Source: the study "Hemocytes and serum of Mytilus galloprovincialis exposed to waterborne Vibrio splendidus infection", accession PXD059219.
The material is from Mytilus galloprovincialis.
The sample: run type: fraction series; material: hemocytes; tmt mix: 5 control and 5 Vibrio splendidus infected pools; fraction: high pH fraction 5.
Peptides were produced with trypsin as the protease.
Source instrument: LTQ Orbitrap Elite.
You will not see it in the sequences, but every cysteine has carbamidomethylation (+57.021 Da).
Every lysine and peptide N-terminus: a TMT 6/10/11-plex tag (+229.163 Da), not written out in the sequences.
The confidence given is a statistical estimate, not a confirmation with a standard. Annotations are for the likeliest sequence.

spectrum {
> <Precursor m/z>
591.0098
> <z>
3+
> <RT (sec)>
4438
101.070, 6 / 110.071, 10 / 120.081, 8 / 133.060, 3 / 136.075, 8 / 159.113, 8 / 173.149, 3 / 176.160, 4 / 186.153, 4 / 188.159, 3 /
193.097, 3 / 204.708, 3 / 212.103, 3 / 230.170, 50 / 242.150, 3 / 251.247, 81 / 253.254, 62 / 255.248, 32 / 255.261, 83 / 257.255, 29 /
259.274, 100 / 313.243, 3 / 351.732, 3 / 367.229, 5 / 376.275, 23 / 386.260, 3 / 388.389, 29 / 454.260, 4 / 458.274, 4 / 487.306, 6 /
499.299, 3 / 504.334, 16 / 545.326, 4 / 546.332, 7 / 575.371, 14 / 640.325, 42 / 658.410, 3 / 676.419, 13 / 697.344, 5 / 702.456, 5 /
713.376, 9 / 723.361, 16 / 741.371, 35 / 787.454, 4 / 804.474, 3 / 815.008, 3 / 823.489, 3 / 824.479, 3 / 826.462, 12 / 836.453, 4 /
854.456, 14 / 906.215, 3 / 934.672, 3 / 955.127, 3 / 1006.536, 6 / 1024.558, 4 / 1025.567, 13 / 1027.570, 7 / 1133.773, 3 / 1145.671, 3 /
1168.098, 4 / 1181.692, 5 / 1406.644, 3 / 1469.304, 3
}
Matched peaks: 376.275 y1; 504.334 y2; 575.371 y3; 676.419 y4; 804.474 y5; 367.229 b1; 454.260 b2; 640.325 b4; 741.371 b5; 854.456 b6; 487.306 y2-NH3; 658.410 y4-H2O; 787.454 y5-NH3; 723.361 b5-H2O; 836.453 b6-H2O; 713.376 a5; 826.462 a6; 101.070 immonium Q; 110.071 immonium H; 230.170 tag ion
Call: HSADTIIQTAQK (confident)
Modifications: only the fixed ones
Elemental formula: C71[13C]8H133N19[15N]2O24
Matched intensity: 33%
Bond coverage: 10 of 11
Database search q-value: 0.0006
Observed mass: 1770.008 Da